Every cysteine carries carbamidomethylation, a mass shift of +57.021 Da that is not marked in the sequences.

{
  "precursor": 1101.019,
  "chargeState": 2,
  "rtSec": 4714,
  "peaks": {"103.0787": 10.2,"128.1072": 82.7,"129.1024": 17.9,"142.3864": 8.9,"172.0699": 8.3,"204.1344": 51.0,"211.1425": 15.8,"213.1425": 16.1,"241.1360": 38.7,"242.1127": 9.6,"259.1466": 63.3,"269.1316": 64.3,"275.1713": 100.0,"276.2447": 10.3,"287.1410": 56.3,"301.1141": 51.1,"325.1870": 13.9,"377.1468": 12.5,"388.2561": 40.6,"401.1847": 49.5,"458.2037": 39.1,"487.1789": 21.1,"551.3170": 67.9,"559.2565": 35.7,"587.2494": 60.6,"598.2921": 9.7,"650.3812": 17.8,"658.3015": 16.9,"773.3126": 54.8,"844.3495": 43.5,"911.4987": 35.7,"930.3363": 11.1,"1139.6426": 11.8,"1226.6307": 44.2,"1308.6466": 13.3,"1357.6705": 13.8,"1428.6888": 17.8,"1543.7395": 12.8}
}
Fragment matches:
* 204.1344 = y2 +GK
* 275.1713 = y3 +A
* 388.2561 = y4 +I
* 551.3170 = y5 +Y
* 650.3812 = y6 +V
* 911.4987 = y9 +GGF
* 1226.6307 = y12 +SLD
* 1357.6705 = y13 +M
* 1543.7395 = y15 +DA
* 287.1410 = b2 +(+26.02)-IM(+15.99)
* 401.1847 = b3 +N
* 458.2037 = b4 +G
* 587.2494 = b5 +E
* 773.3126 = b7 +AD
* 844.3495 = b8 +A
* 129.1024 = y1-18
* 269.1316 = b2-18
* 259.1466 = a2
* 559.2565 = a5
* 172.0699 = internal NG
* 301.1141 = internal NGE
* 377.1468 = internal DGGF
Candidates, best first:
- (+26.02)-IM(+15.99)NGEADAMSLDGGFVYIAGK [90%]
Monoisotopic mass: 2200.0180 Da | Intensity explained: 75% | Bonds covered: 14 of 20 | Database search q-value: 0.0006 | Species: Homo sapiens | Measured neutral mass: 2200.023 Da | Stretches of unproven order: I1-M2, S10-D12, G13-F15, G20-K21

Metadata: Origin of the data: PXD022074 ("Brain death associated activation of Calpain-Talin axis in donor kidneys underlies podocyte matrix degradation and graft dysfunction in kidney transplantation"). The sample derives from Homo sapiens. Sample details: run type: fraction series; material: kidney cortex biopsy, pooled; fraction: gel slice 10. Digested with trypsin. MS used: Q Exactive HF.